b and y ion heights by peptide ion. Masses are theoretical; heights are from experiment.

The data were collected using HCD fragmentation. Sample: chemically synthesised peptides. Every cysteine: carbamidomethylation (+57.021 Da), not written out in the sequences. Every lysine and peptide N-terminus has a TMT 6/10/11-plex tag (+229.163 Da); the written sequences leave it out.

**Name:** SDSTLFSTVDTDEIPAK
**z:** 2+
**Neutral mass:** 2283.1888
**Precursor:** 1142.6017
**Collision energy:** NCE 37
       m/z norm. int.      label
--------------------------------
   317.202          4         b1
   376.276         27         y1
   432.229         24         b2
   447.313          4         y2
   519.261          8         b3
   544.366        100         y3
   620.309         21         b4
   657.450         11         y4
   733.393         26         b5
   786.492          9         y5
   880.461         19         b6
   901.519          2         y6
   967.493          7         b7
  1002.567          7         y7
  1068.541          5         b8
  1117.594          3         y8
  1167.609          3         b9
  1216.662          2         y9
  1282.636          7        b10
  1383.684          1        b11
  1404.742          2        y11
  1498.711          3        b12
  1627.754          3        b13

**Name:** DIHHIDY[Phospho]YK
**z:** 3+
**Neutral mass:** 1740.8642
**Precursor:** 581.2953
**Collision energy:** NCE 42
       m/z norm. int.      label
--------------------------------
   298.174          5       b3^2
   345.197         56         b1
   366.703         21       b4^2
   376.276         32         y1
   423.245          2       b5^2
   458.281         56         b2
   480.759         14       b6^2
   539.339         16         y2
   574.273          7       y6^2
   595.340        100         b3
   602.273          3       b7^2
   732.399          5         b4
   782.369         11         y3
   897.396         22         y4
  1010.480          9         y5

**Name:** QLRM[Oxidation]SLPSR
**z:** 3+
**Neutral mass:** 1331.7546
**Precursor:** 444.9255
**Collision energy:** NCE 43
       m/z norm. int.      label
--------------------------------
   175.119        100         y1
   180.106         14       y3^2
   262.151         12         y2
   314.211         36       b3^2
   358.229         95         b1
   359.204         93         y3
   387.728          1       b4^2
   431.244          9       b5^2
   471.313         42         b2
   472.288         44         y4
   487.786          2       b6^2
   536.313          1       b7^2
   559.320         33         y5

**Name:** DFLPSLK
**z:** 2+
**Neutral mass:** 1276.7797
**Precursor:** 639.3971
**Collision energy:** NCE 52
       m/z norm. int.      label
--------------------------------
   345.197        100         b1
   376.276         17         y1
   489.360          5         y2
   492.266         19         b2
   576.392          4         y3
   605.350          3         b3
   673.445          8         y4

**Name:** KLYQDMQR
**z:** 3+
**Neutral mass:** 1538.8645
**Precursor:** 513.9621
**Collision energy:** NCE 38
       m/z norm. int.      label
--------------------------------
   175.119         75         y1
   294.218         15       b1^2
   303.178          4         y2
   350.760         16       b2^2
   432.291         17       b3^2
   434.218         45         y3
   496.321         10       b4^2
   549.245          5         y4
   553.834        100       b5^2
   619.354         13       b6^2
   677.304          7         y5
   683.384         11       b7^2
   840.367          6         y6
   953.451          9         y7

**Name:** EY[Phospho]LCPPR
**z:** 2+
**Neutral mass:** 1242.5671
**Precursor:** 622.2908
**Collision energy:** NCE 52
       m/z norm. int.      label
--------------------------------
   175.119         66         y1
   272.172         18         y2
   359.213        100         b1
   369.224         39         y3
   529.255          8         y4
   602.242         77         b2
   642.339          2         y5
   715.327         15         b3
   875.357          2         b4

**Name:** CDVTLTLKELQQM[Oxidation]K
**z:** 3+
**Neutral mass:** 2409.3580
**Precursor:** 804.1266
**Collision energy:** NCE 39
       m/z norm. int.      label
--------------------------------
   376.276         50         y1
   390.201         24         b1
   505.228        100         b2
   523.311          5         y2
   604.296         27         b3
   651.370          6         y3
   695.412         34       b8^2
   705.344         26         b4
   746.452         11       y8^2
   759.934         63       b9^2
   779.428          3         y4
   796.976          3       y9^2
   816.476         31      b10^2
   818.428         18         b5
   880.505         34      b11^2
   892.512          5         y5
   919.476         15         b6
   944.534         18      b12^2
   953.576          2      y12^2
  1021.555          2         y6
  1032.560          8         b7